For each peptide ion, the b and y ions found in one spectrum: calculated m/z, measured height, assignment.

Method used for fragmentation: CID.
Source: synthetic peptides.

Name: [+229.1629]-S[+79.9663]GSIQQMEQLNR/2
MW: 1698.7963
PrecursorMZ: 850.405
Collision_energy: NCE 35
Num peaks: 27
289.1619 18 y_2
395.6974 3 y_6++
397.1686 30 b_1
402.2459 14 y_3
454.1900 3 b_2
459.7267 1 y_7++
523.7560 6 y_8++
530.3045 80 y_4
541.2220 8 b_3
580.2980 13 y_9++
623.8141 7 y_10++
652.3248 8 y_11++
654.3062 15 b_4
659.3471 44 y_5
782.3647 45 b_5
790.3876 54 y_6
910.4233 37 b_6
918.4462 57 y_7
1041.4637 25 b_7
1046.5048 82 y_8
1159.5889 28 y_9
1170.5063 57 b_8
1246.6208 12 y_10
1298.5649 15 b_9
1303.6423 100 y_11
1411.6490 11 b_10
1525.6919 17 b_11

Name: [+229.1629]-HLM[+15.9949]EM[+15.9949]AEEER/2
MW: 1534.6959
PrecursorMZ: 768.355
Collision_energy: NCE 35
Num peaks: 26
304.1616 96 y_2
317.1456 3 y_5++
367.2291 40 b_1
433.2041 66 y_3
452.2169 11 b_5++
455.1846 1 y_7++
480.3132 56 b_2
487.7355 16 b_6++
528.7023 100 y_8++
552.2568 3 b_7++
562.2467 23 y_4
585.2443 14 y_9++
616.7781 14 b_8++
627.3486 44 b_3
633.2839 39 y_5
681.2994 19 b_9++
756.3912 51 b_4
780.3193 27 y_6
903.4266 7 b_5
909.3618 13 y_7
974.4637 13 b_6
1056.3972 17 y_8
1103.5062 56 b_7
1169.4813 69 y_9
1232.5488 64 b_8
1361.5914 34 b_9

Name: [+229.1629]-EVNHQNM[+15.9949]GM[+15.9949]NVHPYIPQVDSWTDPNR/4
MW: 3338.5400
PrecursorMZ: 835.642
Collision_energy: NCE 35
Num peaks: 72
355.1952 3 b_4++
359.2128 3 b_1
386.2146 38 y_3
419.2245 8 b_5++
458.2812 3 b_2
476.2459 7 b_6++
495.7174 1 y_8++
501.2416 4 y_4
545.2516 4 y_9++
549.7636 4 b_7++
551.5872 13 b_12+++
572.3242 11 b_3
578.2744 4 b_8++
583.9381 4 b_13+++
602.2892 17 y_5
608.9603 3 y_15+++
609.2809 3 y_10++
638.2926 16 b_14+++
641.9831 1 y_16+++
651.7921 4 b_9++
657.8073 44 y_11++
675.9872 100 b_15+++
679.9974 3 y_17+++
708.8135 11 b_10++
709.3831 21 b_4
714.3493 8 y_12++
748.0164 4 y_19+++
751.0244 31 b_17+++
758.3477 27 b_11++
784.0472 12 b_18+++
788.3686 12 y_6
795.8810 24 y_13++
822.3895 7 b_19+++
826.8772 8 b_12++
837.4417 2 b_5
844.4073 7 y_14++
851.4001 5 b_20+++
875.4006 26 y_7
877.7287 7 y_22+++
912.9368 4 y_15++
913.4266 7 b_21+++
923.4150 8 y_23+++
947.1092 5 b_22+++
951.4846 3 b_6
956.9352 10 b_14++
961.4293 2 y_24+++
962.4710 4 y_16++
985.4515 20 b_23+++
990.4276 27 y_8
994.4521 3 y_25+++
1013.4772 76 b_15++
1017.8024 1 b_24+++
1019.4925 2 y_17++
1055.8168 2 b_25+++
1062.0037 5 b_16++
1089.4960 16 y_9
1098.5200 1 b_7
1121.5209 6 y_19++
1126.0330 5 b_17++
1175.5671 7 b_18++
1195.0386 6 y_20++
1217.5546 3 y_10
1233.0806 4 b_19++
1252.0601 4 y_21++
1276.5966 2 b_20++
1302.5768 3 b_9
1314.6073 63 y_11
1316.0894 37 y_22++
1427.6914 5 y_12
1441.6403 1 y_24++
1515.6881 4 b_11
1687.8075 3 y_14

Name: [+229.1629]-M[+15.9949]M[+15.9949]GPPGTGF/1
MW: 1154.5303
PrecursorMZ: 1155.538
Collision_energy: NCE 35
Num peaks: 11
377.2056 14 b_1
478.2296 6 y_5
524.2410 26 b_2
575.2824 83 y_6
581.2625 43 b_3
632.3038 14 y_7
678.3152 12 b_4
779.3392 26 y_8
832.3895 14 b_6
933.4371 100 b_7
990.4586 40 b_8

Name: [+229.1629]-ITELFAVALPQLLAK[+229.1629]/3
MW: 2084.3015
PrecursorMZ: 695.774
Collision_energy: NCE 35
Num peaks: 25
343.2543 4 b_1
376.2757 85 y_1
401.2734 5 y_5++
444.3019 4 b_2
447.3128 95 y_2
449.7998 84 y_6++
506.3418 9 y_7++
541.8604 13 y_8++
560.3969 55 y_3
573.3445 11 b_3
591.3946 33 y_9++
626.9131 4 y_10++
673.4810 38 y_4
686.4286 45 b_4
801.5396 4 y_5
821.5107 15 y_13++
833.4970 2 b_5
872.0345 4 y_14++
898.5923 100 y_6
904.5341 11 b_6
1003.6025 9 b_7
1011.6764 5 y_7
1074.6396 15 b_8
1082.7135 4 y_8
1187.7238 56 b_9

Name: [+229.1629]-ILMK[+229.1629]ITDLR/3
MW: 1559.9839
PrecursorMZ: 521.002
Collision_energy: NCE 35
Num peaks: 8
175.1190 2 y_1
288.2030 45 y_2
343.2543 1 b_1
472.8220 2 b_4++
579.8879 1 b_6++
609.8757 2 y_8++
637.4014 100 b_7++
693.9434 4 b_8++

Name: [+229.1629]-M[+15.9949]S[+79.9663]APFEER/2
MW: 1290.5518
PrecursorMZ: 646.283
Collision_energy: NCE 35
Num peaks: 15
304.1616 20 y_2
339.1663 2 y_5++
374.6848 5 y_6++
377.2056 5 b_1
433.2041 8 y_3
458.1840 13 y_7++
544.2040 19 b_2
580.2725 10 y_4
615.2411 100 b_3
677.3253 21 y_5
748.3624 35 y_6
859.3622 4 b_5
915.3608 6 y_7
988.4048 18 b_6
1117.4474 8 b_7

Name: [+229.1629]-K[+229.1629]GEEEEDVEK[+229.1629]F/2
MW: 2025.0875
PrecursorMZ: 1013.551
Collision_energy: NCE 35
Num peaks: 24
516.2923 1 b_5++
523.3442 25 y_2
587.4281 18 b_1
638.3271 7 b_7++
644.4496 5 b_2
652.3867 14 y_3
687.8613 3 b_8++
720.3406 3 y_10++
751.4551 87 y_4
752.3826 24 b_9++
773.4922 20 b_3
866.4821 21 y_5
902.5347 24 b_4
931.0115 91 b_10++
995.5247 19 y_6
1031.5774 16 b_5
1124.5673 15 y_7
1160.6200 21 b_6
1253.6099 12 y_8
1275.6469 100 b_7
1374.7153 11 b_8
1382.6525 3 y_9
1439.6740 22 y_10
1503.7579 29 b_9

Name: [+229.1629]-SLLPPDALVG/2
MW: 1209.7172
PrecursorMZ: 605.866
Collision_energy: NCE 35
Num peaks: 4
543.3704 100 b_3
668.3614 100 y_7
923.5400 37 b_7
1036.6240 37 b_8

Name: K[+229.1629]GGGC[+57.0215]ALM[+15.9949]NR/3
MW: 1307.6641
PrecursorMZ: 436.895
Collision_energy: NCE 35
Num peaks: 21
175.1190 7 y_1
236.6577 1 b_3++
265.1684 4 b_4++
275.1443 10 y_4++
289.1619 15 y_2
310.6629 15 y_5++
345.1837 42 b_5++
380.7023 50 b_6++
390.6782 10 y_6++
415.2866 100 b_2
419.1889 40 y_7++
447.6996 6 y_8++
472.3081 8 b_3
476.2104 3 y_9++
510.7620 30 b_8++
529.3296 11 b_4
549.2814 44 y_4
567.7835 12 b_9++
620.3185 29 y_5
689.3602 6 b_5
760.3973 5 b_6